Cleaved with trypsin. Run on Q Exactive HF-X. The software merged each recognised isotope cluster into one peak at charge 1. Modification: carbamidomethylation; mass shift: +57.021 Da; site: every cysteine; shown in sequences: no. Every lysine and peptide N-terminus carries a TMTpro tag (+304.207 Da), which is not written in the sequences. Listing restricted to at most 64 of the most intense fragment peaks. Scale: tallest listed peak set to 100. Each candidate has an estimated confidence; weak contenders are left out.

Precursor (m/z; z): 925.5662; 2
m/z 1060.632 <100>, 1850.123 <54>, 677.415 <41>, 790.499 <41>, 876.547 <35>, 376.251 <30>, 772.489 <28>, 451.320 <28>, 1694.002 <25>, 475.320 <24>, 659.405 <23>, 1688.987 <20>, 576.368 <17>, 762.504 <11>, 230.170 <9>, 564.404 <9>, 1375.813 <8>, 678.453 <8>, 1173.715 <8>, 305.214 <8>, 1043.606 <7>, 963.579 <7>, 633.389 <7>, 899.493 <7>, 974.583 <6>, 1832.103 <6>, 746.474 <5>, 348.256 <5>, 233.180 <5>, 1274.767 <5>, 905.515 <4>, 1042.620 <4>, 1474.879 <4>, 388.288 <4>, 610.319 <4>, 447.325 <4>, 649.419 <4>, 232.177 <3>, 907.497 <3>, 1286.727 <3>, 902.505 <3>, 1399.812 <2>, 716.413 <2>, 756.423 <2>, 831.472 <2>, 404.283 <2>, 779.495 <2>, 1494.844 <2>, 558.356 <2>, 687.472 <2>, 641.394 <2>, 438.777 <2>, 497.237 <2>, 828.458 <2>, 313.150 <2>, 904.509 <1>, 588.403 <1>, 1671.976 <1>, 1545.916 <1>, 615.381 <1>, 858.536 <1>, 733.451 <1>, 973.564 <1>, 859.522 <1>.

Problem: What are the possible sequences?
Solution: {"AVTTIPSPTNLK": 0.99}

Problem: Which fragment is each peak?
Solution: 451.32 (y1), 564.40 (y2), 678.45 (y3), 779.50 (y4), 876.55 (y5), 963.58 (y6), 1060.63 (y7), 1173.72 (y8), 1274.77 (y9), 1375.81 (y10), 1474.88 (y11), 376.25 (b1), 475.32 (b2), 576.37 (b3), 677.42 (b4), 790.50 (b5), 974.58 (b7), 1286.73 (b10), 1399.81 (b11), 858.54 (y5-H2O), 859.52 (y5-NH3), 1042.62 (y7-H2O), 1043.61 (y7-NH3), 558.36 (b3-H2O), 659.41 (b4-H2O), 772.49 (b5-H2O), 348.26 (a1), 447.33 (a2), 649.42 (a4), 762.50 (a5), 1850.12 (p), 313.15 (internal-PTN), 497.24 (internal-PSPTN), 610.32 (internal-PSPTNL), 305.21 (tag ion)

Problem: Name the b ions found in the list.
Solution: b1, b2, b3, b4, b5, b7, b10 and b11.

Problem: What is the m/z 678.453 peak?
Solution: For m/z 678.453, the assignment is y3: the last 3 residues (NLK), charge 1+.

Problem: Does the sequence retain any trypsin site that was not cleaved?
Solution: No missed sites.